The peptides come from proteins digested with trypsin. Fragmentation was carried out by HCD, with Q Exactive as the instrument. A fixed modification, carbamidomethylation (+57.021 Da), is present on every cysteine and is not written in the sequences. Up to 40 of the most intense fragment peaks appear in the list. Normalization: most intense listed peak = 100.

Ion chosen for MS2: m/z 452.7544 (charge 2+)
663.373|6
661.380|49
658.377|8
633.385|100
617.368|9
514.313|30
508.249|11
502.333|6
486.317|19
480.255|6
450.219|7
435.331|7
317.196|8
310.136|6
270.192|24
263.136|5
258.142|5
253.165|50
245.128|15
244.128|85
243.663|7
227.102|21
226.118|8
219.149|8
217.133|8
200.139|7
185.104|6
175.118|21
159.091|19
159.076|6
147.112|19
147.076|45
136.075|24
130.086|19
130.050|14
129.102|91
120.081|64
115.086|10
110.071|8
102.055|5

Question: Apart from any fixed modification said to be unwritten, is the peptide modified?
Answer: No, there is none to report.

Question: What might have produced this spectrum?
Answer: KDFRPNK
Posterior probability: 90%

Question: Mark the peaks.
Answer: 120.081: immonium F, 129.102: y1-H2O+, 130.086: y1-NH3+, 147.112: y1+, 226.118: b2-H2O+, 227.102: b2-NH3+, 244.128: b2+, 514.313: y4+, 661.380: y5+

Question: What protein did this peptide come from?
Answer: Neurexin-3 (NRXN3, Q9Y4C0, Homo sapiens), residues 1459 to 1465.

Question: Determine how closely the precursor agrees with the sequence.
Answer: The error is +1.8 ppm, given a calculated m/z of 452.7536.

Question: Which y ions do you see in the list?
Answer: y1, y4 and y5.